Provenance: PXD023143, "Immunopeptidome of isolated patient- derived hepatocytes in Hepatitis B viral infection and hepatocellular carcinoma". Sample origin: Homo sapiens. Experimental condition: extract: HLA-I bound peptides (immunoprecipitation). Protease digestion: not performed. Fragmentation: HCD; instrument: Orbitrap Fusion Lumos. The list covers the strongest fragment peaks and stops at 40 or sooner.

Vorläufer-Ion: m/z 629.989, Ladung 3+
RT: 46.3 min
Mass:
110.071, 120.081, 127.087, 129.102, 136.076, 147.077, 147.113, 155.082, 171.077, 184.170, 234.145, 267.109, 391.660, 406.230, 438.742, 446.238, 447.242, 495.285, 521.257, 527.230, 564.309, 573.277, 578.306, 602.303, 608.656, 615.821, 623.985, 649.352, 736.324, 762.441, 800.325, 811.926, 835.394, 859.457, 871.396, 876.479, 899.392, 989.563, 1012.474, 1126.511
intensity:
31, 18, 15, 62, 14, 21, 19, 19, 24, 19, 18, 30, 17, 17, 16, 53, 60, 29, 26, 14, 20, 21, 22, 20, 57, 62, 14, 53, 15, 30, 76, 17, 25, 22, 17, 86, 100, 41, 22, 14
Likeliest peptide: HEM(+15.99)IESGVINLKDATSK
Confidence: confident, 99%
PTMs: oxidation on M3 | Matched intensity: 68% | Protein match: ATP synthase F(1) complex subunit beta, mitochondrial (ATP5F1B, P06576) | Location: 248-264 | Stretches of unproven order: H1-E2, M3-I4, E5-G7, A14-T15
Matched peaks:
110.071  Imm-H
129.102  y1-H2O
147.113  y1
234.145  y2
267.109  b2
391.660  b7-H2O++
406.230  y4
438.742  y8++
495.285  y9++
521.257  y5
527.230  b4
608.656  precursor-CH4SO+++
623.985  precursor-H2O+++
649.352  y6
736.324  b7-CH4SO
762.441  y7
800.325  b7
835.394  b8-CH4SO
859.457  y8-NH3
871.396  a8
876.479  y8
899.392  b8
989.563  y9
1012.474  b9
1126.511  b10